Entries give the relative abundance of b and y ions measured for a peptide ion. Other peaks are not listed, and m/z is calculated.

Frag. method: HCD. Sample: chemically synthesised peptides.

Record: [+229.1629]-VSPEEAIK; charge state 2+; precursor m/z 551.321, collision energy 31
147.1128 47 y1+
260.1969 21 y2+
329.2386 9 b1+
331.2340 14 y3+
416.2707 15 b2+
460.2766 9 y4+
642.3660 28 b4+
686.3719 2 y6+
771.4086 53 b5+
773.4039 2 y7+
842.4457 100 b6+
955.5298 37 b7+

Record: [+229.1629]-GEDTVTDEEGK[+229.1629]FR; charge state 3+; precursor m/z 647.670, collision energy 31
175.1190 10 y1+
287.1917 2 b1+
322.1874 1 y2+
368.7370 32 y4++
416.2343 5 b2+
433.2583 25 y5++
497.7796 100 y6++
531.2612 26 b3+
555.2931 3 y7++
605.8169 4 y8++
632.3089 13 b4+
655.3511 4 y9++
705.8749 27 y10++
731.3773 10 b5+
736.4667 3 y4+
763.3884 4 y11++
810.4119 5 b11++
827.9097 2 y12++
832.4250 3 b6+
865.5093 1 y5+
883.9461 11 b12++
947.4519 26 b7+
994.5519 1 y6+
1076.4945 4 b8+
1109.5789 1 y7+
1205.5371 3 b9+
1210.6266 2 y8+

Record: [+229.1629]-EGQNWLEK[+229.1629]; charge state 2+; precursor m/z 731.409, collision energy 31
359.2128 66 b1+
376.2757 100 y1+
416.2343 17 b2+
505.3183 59 y2+
544.2928 38 b3+
618.4024 53 y3+
658.3358 47 b4+
804.4817 47 y4+
844.4151 51 b5+
918.5247 39 y5+
957.4991 44 b6+
1046.5833 9 y6+
1086.5417 68 b7+
1103.6046 63 y7+